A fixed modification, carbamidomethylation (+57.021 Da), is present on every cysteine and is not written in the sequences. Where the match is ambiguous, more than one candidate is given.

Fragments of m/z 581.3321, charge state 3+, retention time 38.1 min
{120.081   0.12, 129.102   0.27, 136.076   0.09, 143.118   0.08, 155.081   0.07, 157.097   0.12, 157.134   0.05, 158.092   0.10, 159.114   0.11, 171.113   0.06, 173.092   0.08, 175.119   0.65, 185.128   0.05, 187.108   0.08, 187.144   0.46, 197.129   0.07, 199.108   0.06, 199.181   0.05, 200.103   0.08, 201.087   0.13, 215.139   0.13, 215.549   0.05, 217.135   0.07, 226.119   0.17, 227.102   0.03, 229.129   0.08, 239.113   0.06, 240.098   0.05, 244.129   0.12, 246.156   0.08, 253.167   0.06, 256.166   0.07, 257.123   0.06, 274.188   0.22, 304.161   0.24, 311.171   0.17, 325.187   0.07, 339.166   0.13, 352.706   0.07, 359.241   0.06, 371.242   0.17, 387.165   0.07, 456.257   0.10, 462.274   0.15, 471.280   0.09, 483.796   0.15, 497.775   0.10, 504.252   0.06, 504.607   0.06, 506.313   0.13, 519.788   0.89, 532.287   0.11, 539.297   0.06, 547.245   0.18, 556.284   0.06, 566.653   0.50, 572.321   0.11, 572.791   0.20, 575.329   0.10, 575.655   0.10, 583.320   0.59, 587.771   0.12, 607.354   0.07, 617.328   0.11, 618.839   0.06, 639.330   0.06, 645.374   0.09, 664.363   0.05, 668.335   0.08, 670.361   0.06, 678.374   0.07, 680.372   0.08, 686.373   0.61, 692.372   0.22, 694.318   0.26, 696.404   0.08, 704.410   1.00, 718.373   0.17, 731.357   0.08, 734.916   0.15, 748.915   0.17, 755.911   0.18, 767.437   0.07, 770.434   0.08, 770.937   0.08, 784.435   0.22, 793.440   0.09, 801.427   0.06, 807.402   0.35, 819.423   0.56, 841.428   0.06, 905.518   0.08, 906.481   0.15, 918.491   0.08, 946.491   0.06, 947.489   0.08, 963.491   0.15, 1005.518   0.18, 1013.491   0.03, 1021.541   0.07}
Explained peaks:
175.119: y1 +R
246.156: y2 +A
359.241: y3 +L
506.313: y4 +F
607.354: y5 +T
704.410: y6 +P
352.706: y6²⁺
686.373: y12²⁺
215.139: b2 +TL
371.242: b3 +R
583.320: b5 +PD
696.404: b6 +L
767.437: b7 +A
462.274: b8²⁺ +R
519.788: b9²⁺ +D
618.839: b11²⁺ +PT
692.372: b12²⁺ +F
748.915: b13²⁺ +L
784.435: b14²⁺ +A
158.092: y1-NH3
229.129: y2-NH3
801.427: y7-H2O
755.911: y13-NH3²⁺
197.129: b2-H2O
1021.541: b9-NH3
187.144: a2
575.329: p-H2O³⁺
575.655: p-NH3³⁺
157.134: int(LA-CO)
171.113: int(PT-CO)
185.128: int(LA)
199.108: int(PT)
456.257: int(DLAR)
668.335: int(PDLARD)
120.081: F immonium
Best candidate: TLRPDLARDPTFLAR
Estimated confidence: 90%
Next best: nothing close
PTMs: none
Mass error: +6.3 ppm
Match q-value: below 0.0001
Source protein: non-specific serine/threonine protein kinase (FRAAL6755, Q0RB10)
Position in protein: 51-65
Organism: Frankia alni
Looks chimeric with: QAGVLFGADER, 2+, precursor 581.80. Ions: b2 200.103, b3 257.123, y2 304.161, y5 547.245, y6 694.318, y7 807.402, y9 963.491

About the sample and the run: Organism(s): Frankia alni ACN14a. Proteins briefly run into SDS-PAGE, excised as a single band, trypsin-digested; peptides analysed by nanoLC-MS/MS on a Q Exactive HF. The peptides come from proteins digested with trypsin.